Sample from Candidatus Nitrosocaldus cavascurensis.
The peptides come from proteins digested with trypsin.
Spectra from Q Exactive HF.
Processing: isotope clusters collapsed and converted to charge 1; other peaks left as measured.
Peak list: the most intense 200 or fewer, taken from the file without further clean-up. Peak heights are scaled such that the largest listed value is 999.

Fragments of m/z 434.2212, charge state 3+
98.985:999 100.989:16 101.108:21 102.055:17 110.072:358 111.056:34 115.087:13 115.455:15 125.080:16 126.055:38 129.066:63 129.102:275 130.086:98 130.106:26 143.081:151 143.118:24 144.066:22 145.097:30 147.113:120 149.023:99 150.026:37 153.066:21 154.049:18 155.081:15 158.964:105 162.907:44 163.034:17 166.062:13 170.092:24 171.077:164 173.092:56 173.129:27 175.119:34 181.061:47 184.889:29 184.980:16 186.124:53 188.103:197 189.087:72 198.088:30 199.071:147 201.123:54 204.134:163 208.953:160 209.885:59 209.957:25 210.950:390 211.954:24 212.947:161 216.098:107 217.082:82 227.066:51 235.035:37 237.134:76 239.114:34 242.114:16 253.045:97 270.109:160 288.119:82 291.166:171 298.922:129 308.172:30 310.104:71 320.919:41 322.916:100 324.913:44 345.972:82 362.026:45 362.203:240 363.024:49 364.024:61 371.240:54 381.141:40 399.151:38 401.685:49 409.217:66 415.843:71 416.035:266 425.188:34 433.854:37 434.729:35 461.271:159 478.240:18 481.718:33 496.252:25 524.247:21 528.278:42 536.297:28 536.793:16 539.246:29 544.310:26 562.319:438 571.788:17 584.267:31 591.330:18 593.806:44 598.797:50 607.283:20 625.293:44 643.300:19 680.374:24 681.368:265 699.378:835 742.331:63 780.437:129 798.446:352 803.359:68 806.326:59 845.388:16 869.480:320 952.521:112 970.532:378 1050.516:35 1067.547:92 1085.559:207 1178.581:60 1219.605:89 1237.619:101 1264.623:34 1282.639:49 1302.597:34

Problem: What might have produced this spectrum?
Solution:
* NTDTAVHTVASGK (confidence 0.99)

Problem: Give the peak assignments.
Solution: 699.378 is y7; 562.319 is y6; 970.532 is y10; 110.072 is H immonium; 798.446 is y8; 869.480 is y9; 129.102 is y1-H2O; 681.368 is y7-H2O; 362.203 is y4; 1085.559 is y11; 188.103 is a2; 291.166 is y3; 204.134 is y2; 270.109 is int DTA-H2O; 461.271 is y5; 199.071 is b2-NH3; 780.437 is y8-H2O; 147.113 is y1; 952.521 is y10-H2O; 216.098 is b2; 130.086 is y1-NH3; 1067.547 is y11-H2O; 288.119 is int DTA; 217.082 is int TD; 237.134 is int VH; 189.087 is int TD-CO; 409.217 is int TAVH; 173.092 is y4-NH3^2+; 201.123 is int TV; 186.124 is y2-H2O; 593.806 is y12^2+; 239.114 is int HT; 584.267 is b6-H2O; 198.088 is b2-H2O; 308.172 is int AVH; 173.129 is int TV-CO; 544.310 is y6-H2O; 130.106 is y1-H2O 13C; 101.108 is K immonium

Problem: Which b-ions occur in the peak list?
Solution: b2.